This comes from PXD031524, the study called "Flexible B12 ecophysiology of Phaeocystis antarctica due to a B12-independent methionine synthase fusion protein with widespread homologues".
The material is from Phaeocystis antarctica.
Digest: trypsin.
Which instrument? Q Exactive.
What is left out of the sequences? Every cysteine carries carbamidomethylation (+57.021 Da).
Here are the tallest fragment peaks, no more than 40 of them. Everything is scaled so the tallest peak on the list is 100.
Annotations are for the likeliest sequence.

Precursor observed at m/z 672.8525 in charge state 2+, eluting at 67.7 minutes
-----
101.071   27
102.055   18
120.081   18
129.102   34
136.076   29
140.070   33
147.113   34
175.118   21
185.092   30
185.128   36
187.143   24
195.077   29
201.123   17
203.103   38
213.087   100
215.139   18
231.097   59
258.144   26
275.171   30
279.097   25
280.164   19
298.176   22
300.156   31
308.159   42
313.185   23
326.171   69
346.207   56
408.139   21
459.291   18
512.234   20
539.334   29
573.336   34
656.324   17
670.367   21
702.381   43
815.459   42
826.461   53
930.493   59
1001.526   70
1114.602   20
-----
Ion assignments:
147.113 → y1 +K
275.171 → y2 +Q
346.207 → y3 +A
459.291 → y4 +L
573.336 → y5 +N
702.381 → y6 +E
815.459 → y7 +L
930.493 → y8 +D
1001.526 → y9 +A
1114.602 → y10 +I
231.097 → b2 +ET
129.102 → y1-H2O
258.144 → y2-NH3
213.087 → b2-H2O
326.171 → b3-H2O
512.234 → b5-H2O
102.055 → a1
203.103 → a2
185.128 → internal IA
187.143 → internal TI-CO
215.139 → internal TI
300.156 → internal IAD
313.185 → internal LAQ
101.071 → imm(Q)
Top candidate: ETIADLENLAQK - 99%
PTMs: none
Molecular formula: C57H97N15O22
Theoretical neutral mass: 1343.6933 Da
Precursor error: -2.1 ppm
Explained intensity: 68%
Protein: Chloroplast light harvesting protein (PANT1444_LOCUS19398, A0A7S0I1R4)
Position in protein: 31-42
Species: Phaeocystis antarctica
Order not shown by the fragments: E1-T2